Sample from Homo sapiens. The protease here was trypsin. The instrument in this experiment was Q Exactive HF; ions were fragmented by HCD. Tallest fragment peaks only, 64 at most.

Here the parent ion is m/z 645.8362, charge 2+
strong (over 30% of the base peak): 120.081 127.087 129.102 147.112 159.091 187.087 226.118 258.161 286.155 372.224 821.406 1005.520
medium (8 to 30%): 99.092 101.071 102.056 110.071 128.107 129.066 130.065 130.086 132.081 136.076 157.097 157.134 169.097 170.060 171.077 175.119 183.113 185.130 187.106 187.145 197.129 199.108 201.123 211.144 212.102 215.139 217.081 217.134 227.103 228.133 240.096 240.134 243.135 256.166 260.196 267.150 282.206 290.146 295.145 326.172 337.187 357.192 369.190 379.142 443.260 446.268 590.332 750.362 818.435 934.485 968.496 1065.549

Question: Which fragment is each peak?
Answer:
147.11,y1+ +K
372.22,y3+ +PQ
443.26,y4+ +A
590.33,y5+ +F
750.36,y6+ +C(cam)
821.41,y7+ +A
934.49,y8+ +I
1005.52,y9+ +A
286.16,b2+ +VW
357.19,b3+ +A
129.10,y1-H2O+
130.09,y1-NH3+
258.16,a2+
256.17,int(AIA)
379.14,int(AC(cam)F)
101.07,Q immonium
120.08,F immonium
159.09,W immonium

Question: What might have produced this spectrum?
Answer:
- VWAIAC(cam)FAPQK, 0.99

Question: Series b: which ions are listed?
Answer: b2 and b3.